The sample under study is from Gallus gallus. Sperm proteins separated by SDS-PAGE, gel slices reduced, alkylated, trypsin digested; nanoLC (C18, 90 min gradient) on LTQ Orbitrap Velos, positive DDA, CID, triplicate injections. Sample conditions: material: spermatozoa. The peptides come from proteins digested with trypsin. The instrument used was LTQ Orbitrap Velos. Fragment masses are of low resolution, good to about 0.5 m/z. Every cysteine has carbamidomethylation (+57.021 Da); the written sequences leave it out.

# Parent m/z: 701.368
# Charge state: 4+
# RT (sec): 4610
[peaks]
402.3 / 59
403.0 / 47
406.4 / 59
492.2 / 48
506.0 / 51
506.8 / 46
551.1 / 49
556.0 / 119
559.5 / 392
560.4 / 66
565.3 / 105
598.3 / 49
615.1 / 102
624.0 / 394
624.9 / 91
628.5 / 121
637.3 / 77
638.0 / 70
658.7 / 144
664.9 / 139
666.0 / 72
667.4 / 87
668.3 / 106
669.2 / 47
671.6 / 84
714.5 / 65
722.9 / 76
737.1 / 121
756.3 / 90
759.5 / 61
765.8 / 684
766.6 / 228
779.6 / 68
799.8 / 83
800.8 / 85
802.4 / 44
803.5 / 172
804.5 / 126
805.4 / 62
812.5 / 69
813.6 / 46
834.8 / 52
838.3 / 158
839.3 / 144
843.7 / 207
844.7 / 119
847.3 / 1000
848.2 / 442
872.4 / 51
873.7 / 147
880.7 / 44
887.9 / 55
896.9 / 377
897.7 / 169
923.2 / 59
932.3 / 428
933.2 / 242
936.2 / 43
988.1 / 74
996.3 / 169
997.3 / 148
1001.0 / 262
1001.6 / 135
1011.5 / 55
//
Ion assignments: 406.4 [y4]; 556.0 [b11++]; 559.5 [y11++]; 565.3 [y16+++]; 624.0 [y12++]; 628.5 [b6 or b12-H2O++]; 737.1 [y14++]; 765.8 [y15++]; 803.5 [y8]; 812.5 [b8]; 813.6 [b8 iso1]; 843.7 [b16++]; 847.3 [y16++]; 896.9 [y17++]; 932.3 [y18++ or y9]; 936.2 [b18++]; 996.3 [y19++]; 1001.0 [b19++]; 1011.5 [b10]
Leading candidate: GKSPEEALQAVYGLIEGKEPSNVGTTK
Probability: 99%
Close rivals: nothing close
Mods: none; Molecular formula: C122H200N32O43; Matched intensity: 52%; Backbone bonds with an ion: 10 of 26; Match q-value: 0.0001; From protein: Tubulin polymerization promoting protein family member 2 (TPPP2, A0A8V0YA00); Residues: 83-109; Measured neutral mass: 2801.443 Da